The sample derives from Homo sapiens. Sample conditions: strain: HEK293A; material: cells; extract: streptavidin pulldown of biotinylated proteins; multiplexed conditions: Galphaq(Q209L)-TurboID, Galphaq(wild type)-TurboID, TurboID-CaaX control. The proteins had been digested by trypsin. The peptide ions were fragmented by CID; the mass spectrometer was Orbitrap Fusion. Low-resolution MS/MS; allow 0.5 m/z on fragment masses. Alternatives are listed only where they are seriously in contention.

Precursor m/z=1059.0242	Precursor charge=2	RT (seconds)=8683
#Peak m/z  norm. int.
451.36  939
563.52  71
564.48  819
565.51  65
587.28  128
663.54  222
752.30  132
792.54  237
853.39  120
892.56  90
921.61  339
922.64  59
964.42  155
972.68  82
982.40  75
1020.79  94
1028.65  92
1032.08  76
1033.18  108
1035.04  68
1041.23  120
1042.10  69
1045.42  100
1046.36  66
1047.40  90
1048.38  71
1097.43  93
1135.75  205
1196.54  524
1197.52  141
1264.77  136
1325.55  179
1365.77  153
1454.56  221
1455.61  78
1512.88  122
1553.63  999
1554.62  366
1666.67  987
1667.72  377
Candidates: {"[Acetyl]-MNSTEFTEDVEEVLK[TMTpro]": "99%"}
Mods: acetylation on the N-terminus and a TMTpro tag on K15; Theoretical neutral mass: 2116.0207 Da; Precursor mass error: +6.2 ppm; Protein: BEN domain-containing protein 3 (BEND3, Q5T5X7); Location: 1-15; Organism: Homo sapiens; Stretches of unproven order: N2-E5
Ion assignments: y1 (451.36) | y2 (564.48) | y3 (663.54) | y4 (792.54) | y5 (921.61) | y6 (1020.79) | y7 (1135.75) | y8 (1264.77) | y9 (1365.77) | y10 (1512.88) | y14²⁺ (972.68) | b6 (752.30) | b7 (853.39) | b8 (982.40) | b9 (1097.43) | b10 (1196.54) | b11 (1325.55) | b12 (1454.56) | b13 (1553.63) | b14 (1666.67) | b5-H2O (587.28) | b8-H2O (964.42) | y2+i (565.51) | y5+i (922.64) | b10+i (1197.52) | b12+i (1455.61) | b13+i (1554.62) | b14+i (1667.72)